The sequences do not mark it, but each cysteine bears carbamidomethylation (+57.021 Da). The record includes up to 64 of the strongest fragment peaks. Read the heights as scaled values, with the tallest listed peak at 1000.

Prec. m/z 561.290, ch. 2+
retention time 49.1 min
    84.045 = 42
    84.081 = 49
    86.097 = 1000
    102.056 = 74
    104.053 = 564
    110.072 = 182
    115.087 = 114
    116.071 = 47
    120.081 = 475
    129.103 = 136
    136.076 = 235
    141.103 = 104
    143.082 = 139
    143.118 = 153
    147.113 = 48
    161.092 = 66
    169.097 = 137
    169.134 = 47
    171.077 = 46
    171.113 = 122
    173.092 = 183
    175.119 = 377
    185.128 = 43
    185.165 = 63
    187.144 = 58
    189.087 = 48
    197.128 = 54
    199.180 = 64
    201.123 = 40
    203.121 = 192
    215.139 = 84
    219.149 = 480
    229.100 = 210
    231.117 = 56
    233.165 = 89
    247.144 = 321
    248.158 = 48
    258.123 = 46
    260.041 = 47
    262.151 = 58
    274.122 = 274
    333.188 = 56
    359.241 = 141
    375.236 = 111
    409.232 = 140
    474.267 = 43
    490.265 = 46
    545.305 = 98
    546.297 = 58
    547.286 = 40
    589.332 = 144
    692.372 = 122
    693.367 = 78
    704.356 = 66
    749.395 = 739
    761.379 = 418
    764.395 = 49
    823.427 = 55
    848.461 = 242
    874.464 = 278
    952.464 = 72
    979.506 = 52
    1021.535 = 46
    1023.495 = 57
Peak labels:
* 175.119 = y1
* 359.241 = y3
* 474.267 = y4
* 545.305 = y5
* 692.372 = y6
* 749.395 = y7
* 848.461 = y8
* 979.506 = y9
* 143.082 = b2
* 274.122 = b3
* 115.087 = a2
* 185.128 = internal AL
* 203.121 = internal MV-CO
* 231.117 = internal MV
* 86.097 = immonium L/I
* 104.053 = immonium M
* 120.081 = immonium F
Putative IDs:
- AAMVGFADALR, 99%
Mods: none; Molecular formula: C49H80N14O14S; Calculated monoisotopic mass: 1120.5699 Da; Share of listed intensity explained: 48%; Bonds covered: 8 of 10; Protein match: Short-chain dehydrogenase/oxidoreductase (Partial) (FRAAL1427, Q0RQT8); Residues: 145-155; Precursor neutral mass: 1120.565 Da

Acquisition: Sampled organism(s): Frankia alni ACN14a. Conditions of this sample: strain: ACN14a. Proteolytic enzyme: trypsin. The spectra were recorded on Q Exactive.